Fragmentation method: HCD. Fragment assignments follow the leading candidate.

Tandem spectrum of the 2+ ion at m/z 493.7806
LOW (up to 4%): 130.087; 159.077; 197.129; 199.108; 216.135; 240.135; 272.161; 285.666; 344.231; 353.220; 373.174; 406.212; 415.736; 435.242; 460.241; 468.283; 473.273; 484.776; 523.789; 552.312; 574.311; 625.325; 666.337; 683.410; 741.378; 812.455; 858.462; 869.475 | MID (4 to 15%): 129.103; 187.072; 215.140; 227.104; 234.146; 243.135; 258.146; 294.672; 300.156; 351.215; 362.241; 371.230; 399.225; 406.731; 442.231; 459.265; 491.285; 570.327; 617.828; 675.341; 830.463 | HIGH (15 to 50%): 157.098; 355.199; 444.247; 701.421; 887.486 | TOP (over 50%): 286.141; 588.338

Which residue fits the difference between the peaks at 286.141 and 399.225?
A residue mass of 113.084, that of leucine or isoleucine (L/I), matches the observed gap of 113.084.

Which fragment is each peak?
a2+ at 129.103 | y1-NH3+ at 130.087 | b2+ at 157.098 | GE-CO internal at 159.077 | GE internal at 187.072 | PE-CO internal at 199.108 | EL-CO internal at 215.140 | y2-H2O+ at 216.135 | PE internal at 227.104 | y2+ at 234.146 | EL internal at 243.135 | a3+ at 258.146 | y5-H2O++ at 285.666 | b3+ at 286.141 | y5++ at 294.672 | GEL internal at 300.156 | y3-H2O+ at 344.231 | y6++ at 351.215 | PEK internal at 355.199 | y3+ at 362.241 | a4+ at 371.230 | b4+ at 399.225 | y7-H2O++ at 406.731 | y7++ at 415.736 | y8-H2O++ at 435.242 | PEKS internal at 442.231 | y8++ at 444.247 | LPEK internal at 468.283 | y4-H2O+ at 473.273 | p-H2O++ at 484.776 | y4+ at 491.285 | y5-H2O+ at 570.327 | y5+ at 588.338 | b6+ at 625.325 | y6-H2O+ at 683.410 | y6+ at 701.421 | y7-H2O+ at 812.455 | y7+ at 830.463 | y8-H2O+ at 869.475 | y8+ at 887.486

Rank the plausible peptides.
- VGELPEKSK | very strong